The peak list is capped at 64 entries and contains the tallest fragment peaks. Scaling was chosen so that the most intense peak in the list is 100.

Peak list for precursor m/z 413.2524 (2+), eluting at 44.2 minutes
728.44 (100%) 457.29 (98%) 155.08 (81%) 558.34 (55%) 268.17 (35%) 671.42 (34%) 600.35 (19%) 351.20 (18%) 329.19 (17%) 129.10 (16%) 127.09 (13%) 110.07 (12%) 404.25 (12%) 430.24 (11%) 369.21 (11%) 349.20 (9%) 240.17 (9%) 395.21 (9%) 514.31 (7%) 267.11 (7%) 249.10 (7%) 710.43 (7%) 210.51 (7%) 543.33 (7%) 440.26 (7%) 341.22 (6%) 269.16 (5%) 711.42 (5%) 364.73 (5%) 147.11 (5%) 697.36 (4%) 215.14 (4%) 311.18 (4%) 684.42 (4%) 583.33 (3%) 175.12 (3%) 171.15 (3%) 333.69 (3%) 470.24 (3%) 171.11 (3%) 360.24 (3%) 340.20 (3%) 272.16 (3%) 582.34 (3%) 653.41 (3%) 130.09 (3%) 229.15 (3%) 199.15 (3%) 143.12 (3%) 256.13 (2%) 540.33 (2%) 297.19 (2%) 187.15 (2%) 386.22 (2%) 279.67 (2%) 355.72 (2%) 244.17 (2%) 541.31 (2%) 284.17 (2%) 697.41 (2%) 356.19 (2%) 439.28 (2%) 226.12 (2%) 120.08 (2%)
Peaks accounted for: 147.11 -> y1 +K | 360.24 -> y3 +GR | 457.29 -> y4 +P | 229.15 -> y4++ | 558.34 -> y5 +T | 279.67 -> y5++ | 671.42 -> y6 +L | 728.44 -> y7 +G | 364.73 -> y7++ | 155.08 -> b2 +PG | 268.17 -> b3 +L | 369.21 -> b4 +T | 340.20 -> b7++ +PGR | 129.10 -> y1-H2O | 130.09 -> y1-NH3 | 439.28 -> y4-H2O | 440.26 -> y4-NH3 | 540.33 -> y5-H2O | 541.31 -> y5-NH3 | 653.41 -> y6-H2O | 710.43 -> y7-H2O | 711.42 -> y7-NH3 | 355.72 -> y7-H2O++ | 351.20 -> b4-H2O | 127.09 -> a2 | 240.17 -> a3 | 341.22 -> a4 | 404.25 -> parent-H2O++ | 143.12 -> int(GL-CO) | 171.11 -> int(GL) | 187.15 -> int(LT-CO) | 215.14 -> int(LT) | 256.13 -> int(TPG) | 272.16 -> int(GLT) | 311.18 -> int(PGR)
Rank 1: PGLTPGRK
Confidence: high, 99%
Modifications: none
Elemental formula: C36H64N12O10
Calculated monoisotopic mass: 824.4868 Da
Cleavages seen: 6 of 7
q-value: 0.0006
Protein: Medium-chain specific acyl-CoA dehydrogenase, mitochondrial (Mcad, Q9VSA3)
Species: Drosophila melanogaster
Precursor neutral mass: 824.490 Da
Peptide ends: one end was not made by the enzyme

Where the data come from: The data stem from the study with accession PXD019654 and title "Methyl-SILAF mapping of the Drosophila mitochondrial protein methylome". The analysed material came from Drosophila melanogaster. The protein sample was treated with trypsin for digestion. Fragmentation was done with HCD.